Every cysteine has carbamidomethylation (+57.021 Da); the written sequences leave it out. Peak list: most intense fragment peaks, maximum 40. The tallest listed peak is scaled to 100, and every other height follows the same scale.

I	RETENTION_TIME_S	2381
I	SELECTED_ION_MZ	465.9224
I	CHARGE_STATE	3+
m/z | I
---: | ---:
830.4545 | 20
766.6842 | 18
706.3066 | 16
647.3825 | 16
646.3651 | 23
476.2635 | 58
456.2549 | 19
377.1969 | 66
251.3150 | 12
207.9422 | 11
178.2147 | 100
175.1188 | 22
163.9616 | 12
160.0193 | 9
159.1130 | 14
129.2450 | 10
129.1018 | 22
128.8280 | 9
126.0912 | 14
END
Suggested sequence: VSHK(+114.04)PSGLVMAR
Estimated probability: 90%
Could also be: none close
PTMs: a diglycine remnant of ubiquitin on K4; Intensity explained: 43%; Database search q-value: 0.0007; Taxon: Homo sapiens
Assigned peaks:
159.1130  a2
175.1188  y1
377.1969  y3
476.2635  y4
646.3651  y6
830.4545  y8

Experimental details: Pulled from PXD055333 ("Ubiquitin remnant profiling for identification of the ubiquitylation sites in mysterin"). Species sampled: Homo sapiens. The digest was prepared with trypsin. Spectra were recorded on Orbitrap Fusion Lumos using HCD fragmentation.